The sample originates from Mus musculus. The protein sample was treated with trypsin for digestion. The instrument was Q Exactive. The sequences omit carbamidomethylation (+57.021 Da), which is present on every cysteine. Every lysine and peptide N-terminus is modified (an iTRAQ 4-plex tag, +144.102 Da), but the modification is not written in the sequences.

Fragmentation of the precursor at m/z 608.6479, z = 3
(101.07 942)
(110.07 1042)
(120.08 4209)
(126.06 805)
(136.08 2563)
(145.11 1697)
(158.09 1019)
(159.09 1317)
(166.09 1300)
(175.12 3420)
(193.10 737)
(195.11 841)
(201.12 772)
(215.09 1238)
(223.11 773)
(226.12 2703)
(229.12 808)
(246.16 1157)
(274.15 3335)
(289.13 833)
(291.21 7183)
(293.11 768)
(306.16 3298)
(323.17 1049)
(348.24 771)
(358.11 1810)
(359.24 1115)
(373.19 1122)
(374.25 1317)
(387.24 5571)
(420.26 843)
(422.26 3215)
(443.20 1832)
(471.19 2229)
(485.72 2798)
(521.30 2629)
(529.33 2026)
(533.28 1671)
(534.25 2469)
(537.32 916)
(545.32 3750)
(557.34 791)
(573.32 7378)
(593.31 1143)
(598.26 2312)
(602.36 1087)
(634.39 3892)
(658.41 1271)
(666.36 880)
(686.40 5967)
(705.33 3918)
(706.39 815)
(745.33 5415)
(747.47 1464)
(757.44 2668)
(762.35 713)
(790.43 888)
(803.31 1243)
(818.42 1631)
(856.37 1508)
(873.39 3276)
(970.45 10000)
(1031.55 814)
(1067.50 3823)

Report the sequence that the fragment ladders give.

The precursor at m/z 608.6479 with charge 3+ has a neutral mass of 1822.922 Da.

y series, C-terminal end first, starting from the mass of water plus a proton (19.018):
y1 175.12: +156.10 = R
y2 306.16: +131.04 = M
y4 598.26: +292.10 = a gap (could be E + Y, in either order)
y5 745.33: +147.07 = F
y6 873.39: +128.06 = Q
y7 970.45: +97.06 = P
y8 1067.50: +97.05 = P
Final y -> MH+: 756.43 = an unread stretch

The b-ion series, read from the N-terminus, with a start of 1.007 (one proton):
b1 274.15: +273.14 = E with the terminal +144.10
b2 387.24: +113.09 = L/I
b3 573.32: +186.08 = W
b4 686.40: +113.08 = L/I
b5 757.44: +71.04 = A

From these steps alone: ELWLAPPQF<292.10>MR. L stands for leucine or isoleucine, which have the same mass.

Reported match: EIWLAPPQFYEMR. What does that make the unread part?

YE accounts for the 292.10 gap (calc. 292.106).
Calculated mass 1822.920 Da; observed 1822.922 Da.

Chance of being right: 99%
Annotated peaks:
101.07	Imm-Q
120.08	Imm-F
136.08	Imm-Y
145.11	cleaved tag
158.09	y1-17
159.09	Imm-W
175.12	y1
195.11	int. PP
226.12	int. PQ
246.16	a1
274.15	b1
289.13	y2-17
293.11	int. YE
306.16	y2
323.17	int. PPQ
359.24	a2
373.19	int. PQF
387.24	b2
485.72	y7^2+
534.25	y8^2+
545.32	a3
573.32	b3
598.26	y4
658.41	a4
686.40	b4
745.33	y5
757.44	b5
762.35	int. PPQFYE
856.37	y6-17
873.39	y6
970.45	y7
1067.50	y8